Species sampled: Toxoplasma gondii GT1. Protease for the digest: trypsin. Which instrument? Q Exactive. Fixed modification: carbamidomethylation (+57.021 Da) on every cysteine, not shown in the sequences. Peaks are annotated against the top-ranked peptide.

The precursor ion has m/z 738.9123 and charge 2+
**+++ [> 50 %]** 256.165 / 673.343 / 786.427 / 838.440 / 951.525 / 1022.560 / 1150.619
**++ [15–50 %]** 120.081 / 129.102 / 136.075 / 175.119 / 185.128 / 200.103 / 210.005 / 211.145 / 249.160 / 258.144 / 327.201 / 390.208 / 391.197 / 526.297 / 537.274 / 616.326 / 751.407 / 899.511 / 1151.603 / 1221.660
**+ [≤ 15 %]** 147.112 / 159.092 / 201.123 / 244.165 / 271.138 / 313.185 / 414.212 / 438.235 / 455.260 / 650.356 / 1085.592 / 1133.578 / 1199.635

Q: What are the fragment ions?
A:
175.119 → y1
390.208 → y3
537.274 → y4
650.356 → y5
751.407 → y6
838.440 → y7
951.525 → y8
1022.560 → y9
1150.619 → y10
1221.660 → y11
256.165 → b3
327.201 → b4
455.260 → b5
526.297 → b6
438.235 → b5-NH3
185.128 → internal AL
200.103 → internal AQ
201.123 → internal LS
271.138 → internal AQA
313.185 → internal LAQ
120.081 → F immonium

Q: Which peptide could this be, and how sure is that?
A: AALAQALSTLFSQR
Confidence in the match: 0.99
Alternatives: -

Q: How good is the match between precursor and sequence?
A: Calc. m/z 738.9121, error +0.3 ppm.